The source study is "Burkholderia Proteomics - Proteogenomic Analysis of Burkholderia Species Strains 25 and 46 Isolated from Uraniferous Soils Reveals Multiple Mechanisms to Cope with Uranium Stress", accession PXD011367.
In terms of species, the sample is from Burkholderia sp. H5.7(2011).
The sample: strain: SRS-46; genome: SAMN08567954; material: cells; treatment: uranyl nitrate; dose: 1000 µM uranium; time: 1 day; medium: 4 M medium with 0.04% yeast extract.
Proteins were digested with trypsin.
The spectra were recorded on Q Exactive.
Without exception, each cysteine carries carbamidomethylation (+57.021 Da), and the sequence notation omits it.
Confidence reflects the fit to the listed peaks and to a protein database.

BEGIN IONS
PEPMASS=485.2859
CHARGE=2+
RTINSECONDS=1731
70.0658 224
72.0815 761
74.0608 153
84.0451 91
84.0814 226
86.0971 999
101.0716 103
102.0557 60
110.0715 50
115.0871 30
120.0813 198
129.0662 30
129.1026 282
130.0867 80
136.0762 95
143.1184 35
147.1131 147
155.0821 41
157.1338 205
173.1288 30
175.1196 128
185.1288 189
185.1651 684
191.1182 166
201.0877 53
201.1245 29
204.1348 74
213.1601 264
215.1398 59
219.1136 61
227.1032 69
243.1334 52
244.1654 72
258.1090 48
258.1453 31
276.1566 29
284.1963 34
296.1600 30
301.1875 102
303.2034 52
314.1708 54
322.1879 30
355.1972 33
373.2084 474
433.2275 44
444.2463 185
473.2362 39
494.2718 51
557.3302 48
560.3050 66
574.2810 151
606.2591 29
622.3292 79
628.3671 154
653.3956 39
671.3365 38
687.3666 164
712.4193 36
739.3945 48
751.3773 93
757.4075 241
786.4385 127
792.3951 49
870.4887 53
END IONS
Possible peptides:
1. VIEAIAPEK (confidence 65%)
2. VLEAIAPEK (confidence 30%)
Precursor neutral mass: 968.557 Da
Peak assignments under the best match: 147.1131 (y1), 276.1566 (y2), 373.2084 (y3), 444.2463 (y4), 557.3302 (y5), 628.3671 (y6), 757.4075 (y7), 870.4887 (y8), 213.1601 (b2), 129.1026 (y1-H2O), 130.0867 (y1-NH3), 258.1453 (y2-H2O), 355.1972 (y3-H2O), 739.3945 (y7-H2O), 185.1651 (a2), 201.0877 (int EA), 215.1398 (int IE-CO), 227.1032 (int PE), 243.1334 (int IE), 296.1600 (int IEA-H2O), 314.1708 (int IEA), 70.0658 (Imm-P), 72.0815 (Imm-V), 84.0451 (Imm-E-H2O), 84.0814 (Imm-K-NH3), 86.0971 (Imm-L/I), 102.0557 (Imm-E)
Probable second peptide in the scan: ALVITGDGPK [z=2] - 185.1288 (b2), 244.1654 (y2), 284.1963 (b3), 301.1875 (y3), 473.2362 (y5), 574.2810 (y6), 687.3666 (y7), 786.4385 (y8)